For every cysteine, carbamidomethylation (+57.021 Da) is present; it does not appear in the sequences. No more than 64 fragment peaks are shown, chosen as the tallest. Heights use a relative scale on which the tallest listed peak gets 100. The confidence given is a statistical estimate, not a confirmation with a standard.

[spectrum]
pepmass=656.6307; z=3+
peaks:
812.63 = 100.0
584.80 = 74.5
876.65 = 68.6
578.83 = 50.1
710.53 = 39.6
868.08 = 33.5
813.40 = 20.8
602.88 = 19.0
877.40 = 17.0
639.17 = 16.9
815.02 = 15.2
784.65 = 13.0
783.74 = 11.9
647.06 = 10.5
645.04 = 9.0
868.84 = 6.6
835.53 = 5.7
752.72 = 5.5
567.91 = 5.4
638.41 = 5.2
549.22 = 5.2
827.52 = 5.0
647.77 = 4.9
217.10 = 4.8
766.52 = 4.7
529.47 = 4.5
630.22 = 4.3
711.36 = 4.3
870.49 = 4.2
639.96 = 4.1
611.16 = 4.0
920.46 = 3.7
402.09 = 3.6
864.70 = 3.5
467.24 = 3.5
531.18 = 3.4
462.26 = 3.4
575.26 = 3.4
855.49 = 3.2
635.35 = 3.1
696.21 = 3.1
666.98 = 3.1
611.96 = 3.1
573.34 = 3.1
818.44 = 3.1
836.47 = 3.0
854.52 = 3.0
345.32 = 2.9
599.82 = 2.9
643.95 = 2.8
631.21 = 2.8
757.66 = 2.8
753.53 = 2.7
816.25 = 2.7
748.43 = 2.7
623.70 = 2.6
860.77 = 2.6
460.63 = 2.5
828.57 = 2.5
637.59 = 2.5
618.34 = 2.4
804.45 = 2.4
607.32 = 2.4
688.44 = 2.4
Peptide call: SEQGFSQFHPYNNWAR, 0.99
PTMs: none
Mass error: -0.4 ppm
Matched intensity: 50%
Bonds covered: 7 of 15
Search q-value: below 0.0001
Residues whose order the peaks leave open: S1-E2, F8-H9, P10-R16
Explained peaks: 812.63 (y13²⁺); 584.80 (y14³⁺); 876.65 (y14²⁺); 710.53 (y11²⁺); 602.88 (y9²⁺); 783.74 (y12²⁺); 549.22 (b5); 217.10 (b2); 920.46 (y7); 402.09 (b4); 666.98 (y10²⁺)

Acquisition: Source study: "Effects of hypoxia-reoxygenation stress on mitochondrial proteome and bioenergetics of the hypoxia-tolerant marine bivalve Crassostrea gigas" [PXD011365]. The specimen is from Magallana gigas. The proteins underwent trypsin digestion. Fragments were measured at unit resolution, so match them within 0.5 m/z.